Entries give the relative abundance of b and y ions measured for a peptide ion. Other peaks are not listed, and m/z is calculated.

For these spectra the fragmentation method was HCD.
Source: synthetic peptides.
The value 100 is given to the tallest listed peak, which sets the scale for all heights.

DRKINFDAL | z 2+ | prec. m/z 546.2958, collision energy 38
132.102; 100 y1+
203.139; 62 y2+
257.161; 1 b4++
272.135; 22 b2+
314.182; 11 b5++
318.166; 2 y3+
387.716; 21 b6++
400.230; 27 b3+
445.230; 41 b7++
480.749; 7 b8++
513.314; 22 b4+
627.357; 52 b5+
774.426; 26 b6+
889.453; 73 b7+

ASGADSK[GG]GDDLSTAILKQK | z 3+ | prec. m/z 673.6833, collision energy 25
147.113; 15 y1+
159.076; 29 b2+
216.098; 12 b3+
275.171; 13 y2+
287.135; 17 b4+
350.739; 9 y6++
401.263; 20 y7++
402.162; 13 b5+
403.266; 22 y3+
444.779; 27 y8++
501.321; 15 y9++
509.707; 12 b10++
516.350; 30 y4+
558.835; 7 y10++
566.249; 10 b11++
609.765; 7 b12++
616.348; 9 y11++
629.434; 27 y5+
644.859; 51 y12++
660.289; 8 b13++
695.808; 8 b14++
700.472; 48 y6+
731.332; 12 b7+
765.928; 25 y13++
801.519; 37 y7+
809.444; 65 y14++
866.957; 97 y15++
888.551; 53 y8+
902.476; 28 y16++
930.987; 100 y17++
974.503; 20 y18++
1001.635; 8 y9+
1018.407; 25 b10+
1131.491; 16 b11+
1288.711; 9 y12+

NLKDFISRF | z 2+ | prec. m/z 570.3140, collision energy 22
166.086; 21 y1+
228.134; 30 b2+
409.219; 13 y3+
456.751; 100 y7++
471.256; 25 b4+
487.775; 31 b8++
513.293; 26 y8++
522.303; 14 y4+
618.325; 8 b5+
669.372; 34 y5+
731.409; 9 b6+
784.399; 99 y6+
912.494; 77 y7+

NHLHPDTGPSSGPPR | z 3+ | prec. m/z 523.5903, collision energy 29
175.119; 6 y1+
185.116; 4 y3++
213.627; 1 y4++
251.630; 4 b4++
252.109; 55 b2+
257.143; 3 y5++
272.172; 6 y2+
349.185; 86 y7++
357.670; 53 b6++
365.193; 51 b3+
369.224; 37 y3+
377.696; 13 y8++
408.193; 16 b7++
426.246; 73 y4+
436.704; 39 b8++
485.230; 35 b9++
485.733; 6 y10++
502.252; 90 b4+
513.278; 97 y5+
528.747; 11 b10++
534.259; 64 y11++
600.310; 100 y6+
600.773; 4 b12++
602.789; 7 y12++
659.331; 14 y13++
697.363; 82 y7+
714.332; 11 b6+
727.860; 3 y14++
754.384; 62 y8+
815.379; 7 b7+
855.432; 62 y9+
872.401; 39 b8+
970.459; 19 y10+
1067.512; 28 y11+

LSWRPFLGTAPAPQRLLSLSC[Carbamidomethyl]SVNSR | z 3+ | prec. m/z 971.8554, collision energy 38
159.092; 100 imm. W
175.119; 73 y1+
201.123; 26 b2+
262.151; 19 y2+
376.194; 11 y3+
475.262; 8 y4+
479.269; 9 b8++
543.304; 64 b4+
562.294; 14 y5+
565.311; 5 b10++
696.375; 8 y12++
722.325; 16 y6+
787.425; 8 b6+
808.930; 11 y14++
809.357; 31 y7+
839.962; 8 b15++
844.449; 5 y15++
892.975; 26 y16++
900.509; 5 b7+
922.441; 23 y8+
928.494; 16 y17++
953.047; 7 b17++
957.531; 23 b8+
996.562; 11 b18++
1007.529; 16 y19++
1009.473; 51 y9+
1058.578; 19 b9+
1064.071; 14 y20++
1122.557; 36 y10+
1129.615; 46 b10+
1137.605; 11 y21++
1186.131; 86 y22++
1226.668; 5 b11+
1235.641; 31 y11+
1269.686; 55 b23++
1297.705; 32 b12+

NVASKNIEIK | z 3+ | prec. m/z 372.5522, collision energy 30
147.113; 100 y1+
214.119; 7 b2+
251.665; 3 y4++
260.197; 99 y2+
285.156; 6 b3+
372.188; 22 b4+
372.734; 7 y6++
389.239; 43 y3+
416.250; 19 y7++
451.769; 21 y8++
485.272; 6 b9++
500.283; 10 b5+
501.303; 20 y9++
502.324; 28 y4+
614.326; 4 b6+
616.366; 84 y5+
744.461; 6 y6+
831.493; 14 y7+
902.531; 5 y8+

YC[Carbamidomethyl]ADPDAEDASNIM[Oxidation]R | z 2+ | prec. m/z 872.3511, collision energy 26
175.119; 6 y1+
322.154; 4 y2+
324.101; 60 b2+
395.138; 17 b3+
510.165; 56 b4+
549.281; 6 y4+
607.218; 6 b5+
617.772; 24 y11++
636.313; 9 y5+
675.286; 9 y12++
707.350; 9 y6+
790.819; 9 y14++
793.282; 7 b7+
822.377; 19 y7+
922.325; 7 b8+
951.420; 15 y8+
1022.457; 10 y9+
1234.537; 100 y11+
1309.464; 5 b12+
1349.564; 21 y12+
1420.601; 31 y13+

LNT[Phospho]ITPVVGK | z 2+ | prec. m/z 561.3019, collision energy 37
147.113; 19 y1+
204.134; 59 y2+
228.134; 29 b2+
250.166; 11 y5++
300.689; 3 y6++
303.203; 61 y3+
402.271; 9 y4+
409.148; 13 b3+
499.324; 100 y5+
600.372; 83 y6+
623.280; 2 b5+
713.456; 22 y7+

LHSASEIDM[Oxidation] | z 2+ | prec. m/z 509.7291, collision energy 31
166.053; 100 y1+
251.150; 36 b2+
281.080; 91 y2+
313.151; 2 b6++
338.182; 12 b3+
369.693; 1 b7++
394.164; 6 y3+
409.219; 10 b4+
427.206; 4 b8++
496.251; 8 b5+
625.294; 56 b6+
738.378; 31 b7+
853.405; 35 b8+

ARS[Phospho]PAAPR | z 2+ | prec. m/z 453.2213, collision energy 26
175.119; 14 y1+
228.146; 8 b2+
272.172; 41 y2+
343.209; 10 y3+
395.144; 56 b3+
414.246; 3 y4+
417.703; 4 y7++
511.299; 100 y5+
563.234; 10 b5+
634.271; 30 b6+

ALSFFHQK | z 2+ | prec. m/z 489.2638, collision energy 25
147.113; 5 y1+
185.128; 43 b2+
272.160; 10 b3+
275.171; 8 y2+
353.687; 3 y5++
397.203; 48 y6++
412.230; 10 y3+
419.229; 2 b4+
453.745; 21 y7++
559.299; 18 y4+
703.356; 4 b6+
706.367; 18 y5+
793.399; 100 y6+
831.415; 4 b7+
906.483; 2 y7+

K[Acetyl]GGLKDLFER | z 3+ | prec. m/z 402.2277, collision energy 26
175.119; 15 y1+
226.119; 5 y3++
228.134; 7 b2+
282.661; 2 y4++
285.156; 26 b3+
304.162; 23 y2+
321.184; 25 b6++
377.727; 6 b7++
398.240; 9 b4+
404.222; 15 y6++
451.230; 67 y3+
460.764; 6 y7++
489.274; 15 y8++
517.785; 100 y9++
526.335; 3 b5+
564.314; 35 y4+
641.362; 21 b6+
679.341; 50 y5+
754.446; 6 b7+
807.436; 9 y6+

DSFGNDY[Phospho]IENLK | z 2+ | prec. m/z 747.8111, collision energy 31
147.113; 28 y1+
203.066; 12 b2+
260.197; 14 y2+
350.135; 3 b3+
374.240; 29 y3+
407.156; 7 b4+
503.282; 35 y4+
544.737; 3 y8++
616.366; 31 y5+
646.782; 30 y10++
859.396; 40 y6+
974.423; 55 y7+
1088.466; 36 y8+
1145.487; 100 y9+
1292.556; 9 y10+

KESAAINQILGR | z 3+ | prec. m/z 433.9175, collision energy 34
173.116; 2 y3++
175.119; 17 y1+
232.140; 27 y2+
258.145; 6 b2+
345.224; 100 y3+
357.693; 2 b7++
416.214; 6 b4+
421.722; 2 b8++
458.309; 37 y4+
487.251; 50 b5+
586.367; 14 y5+
600.335; 21 b6+
700.410; 10 y6+
714.378; 5 b7+
842.437; 5 b8+